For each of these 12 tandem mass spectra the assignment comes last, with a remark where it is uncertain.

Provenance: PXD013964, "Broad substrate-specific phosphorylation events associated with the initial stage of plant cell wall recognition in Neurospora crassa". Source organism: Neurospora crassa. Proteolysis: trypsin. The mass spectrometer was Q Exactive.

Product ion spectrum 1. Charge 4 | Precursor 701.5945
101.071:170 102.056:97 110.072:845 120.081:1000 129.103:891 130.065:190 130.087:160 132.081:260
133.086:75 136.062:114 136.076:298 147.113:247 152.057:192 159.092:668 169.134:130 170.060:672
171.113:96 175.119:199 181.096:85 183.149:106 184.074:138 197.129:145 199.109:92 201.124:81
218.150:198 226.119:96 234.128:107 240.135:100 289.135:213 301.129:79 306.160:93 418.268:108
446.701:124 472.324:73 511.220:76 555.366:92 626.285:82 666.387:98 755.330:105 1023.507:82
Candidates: unidentified

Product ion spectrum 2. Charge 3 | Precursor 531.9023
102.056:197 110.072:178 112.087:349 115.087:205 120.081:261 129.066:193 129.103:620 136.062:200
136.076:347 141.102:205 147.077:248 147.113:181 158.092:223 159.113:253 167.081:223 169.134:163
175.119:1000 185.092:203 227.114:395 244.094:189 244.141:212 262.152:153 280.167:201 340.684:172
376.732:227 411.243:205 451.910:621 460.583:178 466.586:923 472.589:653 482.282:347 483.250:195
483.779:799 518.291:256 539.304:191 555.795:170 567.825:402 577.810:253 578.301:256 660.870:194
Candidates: unassigned

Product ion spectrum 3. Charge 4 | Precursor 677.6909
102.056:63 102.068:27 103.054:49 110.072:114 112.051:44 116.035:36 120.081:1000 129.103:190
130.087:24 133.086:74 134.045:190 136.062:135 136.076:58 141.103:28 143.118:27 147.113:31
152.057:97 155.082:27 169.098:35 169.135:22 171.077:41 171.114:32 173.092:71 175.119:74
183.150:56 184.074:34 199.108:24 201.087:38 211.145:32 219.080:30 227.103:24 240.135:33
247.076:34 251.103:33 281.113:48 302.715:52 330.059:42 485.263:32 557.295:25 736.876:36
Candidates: unknown

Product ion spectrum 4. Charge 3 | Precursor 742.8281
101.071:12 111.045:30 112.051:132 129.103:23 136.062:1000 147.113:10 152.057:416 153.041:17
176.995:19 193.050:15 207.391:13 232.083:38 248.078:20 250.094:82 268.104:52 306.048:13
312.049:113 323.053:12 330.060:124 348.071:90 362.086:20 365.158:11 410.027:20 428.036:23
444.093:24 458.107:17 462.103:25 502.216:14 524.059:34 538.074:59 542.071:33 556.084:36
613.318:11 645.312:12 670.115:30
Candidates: no confident match

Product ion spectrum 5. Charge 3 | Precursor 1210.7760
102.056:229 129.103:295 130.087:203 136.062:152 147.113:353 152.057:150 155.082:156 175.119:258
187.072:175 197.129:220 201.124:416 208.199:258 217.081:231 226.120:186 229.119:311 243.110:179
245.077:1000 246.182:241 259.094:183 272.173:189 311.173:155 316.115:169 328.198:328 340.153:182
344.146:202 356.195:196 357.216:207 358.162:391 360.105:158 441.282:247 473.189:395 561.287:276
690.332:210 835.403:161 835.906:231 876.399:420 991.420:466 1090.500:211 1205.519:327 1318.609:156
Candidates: not identified

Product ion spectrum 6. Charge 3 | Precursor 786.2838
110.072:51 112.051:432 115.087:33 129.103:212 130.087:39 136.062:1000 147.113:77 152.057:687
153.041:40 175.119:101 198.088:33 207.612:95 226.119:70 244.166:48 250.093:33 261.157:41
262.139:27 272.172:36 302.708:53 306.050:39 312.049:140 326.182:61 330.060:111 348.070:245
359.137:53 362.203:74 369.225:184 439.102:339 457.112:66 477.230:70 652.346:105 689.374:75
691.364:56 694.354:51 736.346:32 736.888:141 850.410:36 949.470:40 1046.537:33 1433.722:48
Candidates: unknown

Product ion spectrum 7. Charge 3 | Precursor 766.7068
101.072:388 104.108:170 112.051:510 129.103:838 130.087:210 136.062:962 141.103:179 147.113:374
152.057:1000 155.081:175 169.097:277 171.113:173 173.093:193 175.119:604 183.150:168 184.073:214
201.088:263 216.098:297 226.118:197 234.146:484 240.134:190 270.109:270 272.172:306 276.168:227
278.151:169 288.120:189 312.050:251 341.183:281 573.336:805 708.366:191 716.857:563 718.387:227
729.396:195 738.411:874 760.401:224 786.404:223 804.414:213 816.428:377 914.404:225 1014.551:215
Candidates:
#1 KEIGTTSSPLNQQSSS(ph)PSLTR	0.75
#2 KEIGTTSSPLNQQSS(ph)SPSLTR	0.15
These differ only in where the modification sits.
Annotated peaks under the best match: 101.07 -> imm(Q); 175.12 -> y1; 240.13 -> b2-18; 276.17 -> y2; 573.34 -> y5; 729.40 -> y7-98; 786.40 -> b8-18; 804.41 -> b8; 816.43 -> y8-98; 914.40 -> y8; 1014.55 -> b10

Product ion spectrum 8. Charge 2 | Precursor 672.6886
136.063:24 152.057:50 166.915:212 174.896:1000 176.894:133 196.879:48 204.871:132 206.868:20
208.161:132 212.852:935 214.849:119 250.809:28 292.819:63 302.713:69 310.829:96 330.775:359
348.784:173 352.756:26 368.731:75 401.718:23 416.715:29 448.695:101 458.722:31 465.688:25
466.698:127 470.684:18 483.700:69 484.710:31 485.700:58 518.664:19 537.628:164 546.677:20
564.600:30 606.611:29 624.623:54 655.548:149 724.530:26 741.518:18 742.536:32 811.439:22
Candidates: no peptide assigned

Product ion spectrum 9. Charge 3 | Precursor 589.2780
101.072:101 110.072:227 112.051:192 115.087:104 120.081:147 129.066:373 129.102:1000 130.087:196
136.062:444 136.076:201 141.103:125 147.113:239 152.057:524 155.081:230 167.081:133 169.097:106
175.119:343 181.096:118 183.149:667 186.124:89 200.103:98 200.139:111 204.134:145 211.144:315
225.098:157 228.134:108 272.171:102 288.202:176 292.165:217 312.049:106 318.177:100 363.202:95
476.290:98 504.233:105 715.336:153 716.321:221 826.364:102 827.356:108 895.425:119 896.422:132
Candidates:
#1 AGAPLY(ph)KAPTPNGENGK selected as M+1	0.85
Annotated peaks: 101.07 -> a2; 129.07 -> b2; 129.10 -> y1-18; 130.09 -> y1-17; 136.08 -> imm(Y); 147.11 -> y1; 186.12 -> y2-18; 200.10 -> b3; 204.13 -> y2; 318.18 -> y3; 715.34 -> y7; 895.43 -> y9-18; 896.42 -> y9-18 isotope

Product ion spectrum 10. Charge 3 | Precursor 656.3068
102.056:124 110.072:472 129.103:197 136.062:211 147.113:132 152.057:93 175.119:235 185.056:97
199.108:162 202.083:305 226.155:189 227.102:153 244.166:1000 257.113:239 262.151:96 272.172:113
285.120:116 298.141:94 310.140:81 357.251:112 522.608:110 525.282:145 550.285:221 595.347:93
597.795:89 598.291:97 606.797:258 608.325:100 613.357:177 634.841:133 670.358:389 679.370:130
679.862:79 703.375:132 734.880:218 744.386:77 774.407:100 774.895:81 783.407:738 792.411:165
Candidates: unknown

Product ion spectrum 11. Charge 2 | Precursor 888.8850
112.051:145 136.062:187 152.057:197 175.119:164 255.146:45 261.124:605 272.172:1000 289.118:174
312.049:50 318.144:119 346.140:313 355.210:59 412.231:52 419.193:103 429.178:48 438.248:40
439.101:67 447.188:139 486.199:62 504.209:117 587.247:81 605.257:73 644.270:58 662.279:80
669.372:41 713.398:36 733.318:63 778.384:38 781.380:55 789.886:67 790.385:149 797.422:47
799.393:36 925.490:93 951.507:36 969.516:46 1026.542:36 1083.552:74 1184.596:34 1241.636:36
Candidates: not identified

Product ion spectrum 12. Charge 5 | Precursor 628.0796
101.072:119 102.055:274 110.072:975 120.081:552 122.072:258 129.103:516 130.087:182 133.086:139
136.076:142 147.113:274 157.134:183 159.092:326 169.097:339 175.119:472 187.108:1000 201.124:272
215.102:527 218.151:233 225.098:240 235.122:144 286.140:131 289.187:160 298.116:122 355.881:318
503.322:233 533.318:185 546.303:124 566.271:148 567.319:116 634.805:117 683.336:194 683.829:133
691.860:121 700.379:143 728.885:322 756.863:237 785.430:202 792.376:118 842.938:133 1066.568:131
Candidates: no peptide assigned